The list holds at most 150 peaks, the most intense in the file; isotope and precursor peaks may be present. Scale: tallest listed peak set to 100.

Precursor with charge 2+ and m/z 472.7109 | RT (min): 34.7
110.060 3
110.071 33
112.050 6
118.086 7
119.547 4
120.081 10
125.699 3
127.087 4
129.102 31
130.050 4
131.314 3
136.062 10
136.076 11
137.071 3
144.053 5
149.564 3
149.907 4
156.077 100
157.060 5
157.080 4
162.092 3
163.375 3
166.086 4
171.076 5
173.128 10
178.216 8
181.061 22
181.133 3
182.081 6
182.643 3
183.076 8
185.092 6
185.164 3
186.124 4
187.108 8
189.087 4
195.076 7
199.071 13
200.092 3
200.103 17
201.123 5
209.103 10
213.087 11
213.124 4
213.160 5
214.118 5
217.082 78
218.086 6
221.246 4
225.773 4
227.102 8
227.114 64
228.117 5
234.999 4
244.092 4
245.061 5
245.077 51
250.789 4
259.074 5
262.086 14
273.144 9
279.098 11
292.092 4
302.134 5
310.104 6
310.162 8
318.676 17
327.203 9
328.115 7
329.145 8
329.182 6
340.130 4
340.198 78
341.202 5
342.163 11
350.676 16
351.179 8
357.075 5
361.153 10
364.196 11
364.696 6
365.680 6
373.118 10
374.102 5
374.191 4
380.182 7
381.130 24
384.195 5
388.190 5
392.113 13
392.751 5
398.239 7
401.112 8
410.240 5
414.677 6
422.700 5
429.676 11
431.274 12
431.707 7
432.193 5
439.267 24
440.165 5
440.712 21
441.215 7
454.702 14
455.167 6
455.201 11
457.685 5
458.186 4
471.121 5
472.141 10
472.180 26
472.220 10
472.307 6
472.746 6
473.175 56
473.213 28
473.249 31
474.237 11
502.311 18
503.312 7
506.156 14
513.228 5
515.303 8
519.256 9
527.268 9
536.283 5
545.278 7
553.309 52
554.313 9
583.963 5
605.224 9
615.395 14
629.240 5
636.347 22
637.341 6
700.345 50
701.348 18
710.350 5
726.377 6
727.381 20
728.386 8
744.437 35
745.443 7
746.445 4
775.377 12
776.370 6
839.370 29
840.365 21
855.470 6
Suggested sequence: DEM(+15.99)NVLAH
Est. probability: 0.99
Modifications: oxidation on M3
Matched intensity: 45%
Taxon: Homo sapiens
Annotated peaks:
110.071  H immonium
156.077  y1
157.080  y1 13C
185.164  internal-VL-28
186.124  internal-NV-28
209.103  y2-18
213.160  internal-VL
214.118  internal-NV
217.082  a2
218.086  a2 13C
227.114  y2
228.117  y2 13C
245.077  b2
262.086  internal-M(+15.99)N
318.676  y6-64^2
327.203  internal-NVL
328.115  b3-64
340.198  y3
341.202  y3 13C
342.163  y6-17^2
350.676  y6^2
351.179  y6^2 13C
361.153  internal-M(+15.99)NV
374.102  b3-18
392.113  b3
398.239  internal-NVLA
439.267  y4
440.712  precursor-64^2
441.215  precursor-64^2 13C
474.237  internal-M(+15.99)NVL
506.156  b4
536.283  y5-17
553.309  y5
554.313  y5 13C
605.224  b5
636.347  y6-64
700.345  y6
701.348  y6 13C

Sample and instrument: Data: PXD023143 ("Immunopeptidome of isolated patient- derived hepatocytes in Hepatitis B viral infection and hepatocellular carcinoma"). Sample: Homo sapiens. Recorded for this sample: extract: HLA-I bound peptides (immunoprecipitation). Enzyme field: none; sample not digested. MS/MS on Orbitrap Fusion Lumos, fragmentation by HCD.